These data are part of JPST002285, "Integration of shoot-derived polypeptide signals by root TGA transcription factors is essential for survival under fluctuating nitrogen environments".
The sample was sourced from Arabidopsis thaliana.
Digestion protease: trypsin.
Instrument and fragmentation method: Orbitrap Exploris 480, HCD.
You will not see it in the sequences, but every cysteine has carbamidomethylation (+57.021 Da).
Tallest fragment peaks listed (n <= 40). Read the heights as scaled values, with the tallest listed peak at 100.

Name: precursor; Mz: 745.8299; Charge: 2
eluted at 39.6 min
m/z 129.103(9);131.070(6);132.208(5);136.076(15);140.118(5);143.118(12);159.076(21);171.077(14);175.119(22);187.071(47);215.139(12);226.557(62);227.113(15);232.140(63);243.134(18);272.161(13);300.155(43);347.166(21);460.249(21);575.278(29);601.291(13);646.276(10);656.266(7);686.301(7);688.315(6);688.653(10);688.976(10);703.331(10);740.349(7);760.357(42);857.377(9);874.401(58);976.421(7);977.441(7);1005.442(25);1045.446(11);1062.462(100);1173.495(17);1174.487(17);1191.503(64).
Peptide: DAIEGMNGQDLDGR (99%)
Mods: none; Molecular formula: C58H95N19O25S; Calculated monoisotopic mass: 1489.6467 Da; Mass error: -1.0 ppm; Intensity explained: 74%; Bond coverage: 13 of 13; Neutral mass: 1489.645 Da
Fragment matches:
m/z 159.08: a2
m/z 175.12: y1
m/z 187.07: b2
m/z 215.14: IE-CO internal
m/z 232.14: y2
m/z 243.13: IE internal
m/z 272.16: a3
m/z 300.16: b3
m/z 347.17: y3
m/z 460.25: y4
m/z 575.28: y5
m/z 688.32: y13++
m/z 703.33: y6
m/z 760.36: y7
m/z 857.38: y8-NH3
m/z 874.40: y8
m/z 1005.44: y9
m/z 1062.46: y10
m/z 1173.50: y11-H2O
m/z 1174.49: y11-NH3
m/z 1191.50: y11